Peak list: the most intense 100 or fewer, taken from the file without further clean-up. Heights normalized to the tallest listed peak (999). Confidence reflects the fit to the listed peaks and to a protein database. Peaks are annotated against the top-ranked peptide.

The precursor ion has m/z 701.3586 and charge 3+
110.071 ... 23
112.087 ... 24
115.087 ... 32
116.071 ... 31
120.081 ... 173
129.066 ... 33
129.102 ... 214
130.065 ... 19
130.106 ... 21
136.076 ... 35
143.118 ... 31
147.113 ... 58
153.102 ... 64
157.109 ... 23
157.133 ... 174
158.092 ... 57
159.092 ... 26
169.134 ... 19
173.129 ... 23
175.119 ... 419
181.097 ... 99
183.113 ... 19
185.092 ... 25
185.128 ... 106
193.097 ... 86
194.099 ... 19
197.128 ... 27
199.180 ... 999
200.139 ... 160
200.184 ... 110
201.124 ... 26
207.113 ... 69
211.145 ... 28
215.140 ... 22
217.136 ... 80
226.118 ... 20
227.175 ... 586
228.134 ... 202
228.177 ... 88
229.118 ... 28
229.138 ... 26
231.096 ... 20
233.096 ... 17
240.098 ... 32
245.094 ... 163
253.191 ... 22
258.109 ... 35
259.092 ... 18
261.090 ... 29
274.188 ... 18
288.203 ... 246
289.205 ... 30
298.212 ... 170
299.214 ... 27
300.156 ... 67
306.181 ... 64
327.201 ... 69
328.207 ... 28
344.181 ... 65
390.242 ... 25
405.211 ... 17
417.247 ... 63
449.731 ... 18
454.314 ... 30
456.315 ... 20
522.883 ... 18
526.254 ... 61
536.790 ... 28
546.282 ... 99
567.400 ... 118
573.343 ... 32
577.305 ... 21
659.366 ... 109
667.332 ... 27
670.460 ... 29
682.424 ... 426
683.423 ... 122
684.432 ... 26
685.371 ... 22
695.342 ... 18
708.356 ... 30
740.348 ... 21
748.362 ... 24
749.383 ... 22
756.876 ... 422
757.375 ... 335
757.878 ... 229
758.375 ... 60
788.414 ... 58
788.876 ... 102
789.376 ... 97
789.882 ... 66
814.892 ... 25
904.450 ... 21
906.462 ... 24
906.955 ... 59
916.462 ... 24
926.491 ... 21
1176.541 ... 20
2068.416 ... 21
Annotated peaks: 175.119 = y1 +R, 288.203 = y2 +I, 417.247 = y3 +E, 546.282 = y4 +E, 659.366 = y5 +I, 788.414 = y6 +E, 916.462 = y7 +Q, 1176.541 = y9 +ME, 454.314 = b4, 567.400 = b5 +L, 682.424 = b6 +D, 390.242 = b7++ +P, 157.109 = y1-H2O, 158.092 = y1-NH3, 449.731 = y7-H2O++, 695.342 = p-H2O+++, 298.212 = internal LLA, 300.156 = internal ALD, 112.087 = immonium R-NH3, 289.205 = y2 isotope, 299.214 = internal LLA isotope, 683.423 = b6 isotope, 684.432 = b6 2nd isotope
Leading candidate: RLLALDPM(+15.99)MEQEIEEIR (more likely than not, 70%); RLLALDPMM(+15.99)EQEIEEIR (less likely, 25%)
These differ only in where the modification sits.
Neutral mass: 2101.054 Da

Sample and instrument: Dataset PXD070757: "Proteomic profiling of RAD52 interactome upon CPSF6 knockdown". The sample under study is from Homo sapiens. Sample details: strain: HEK293T; material: cells; genotype: control shRNA; treatment: RAD52-FLAG bait; extract: anti-FLAG immunoprecipitation. Digestion was done with trypsin. Spectra were recorded on Q Exactive using HCD fragmentation.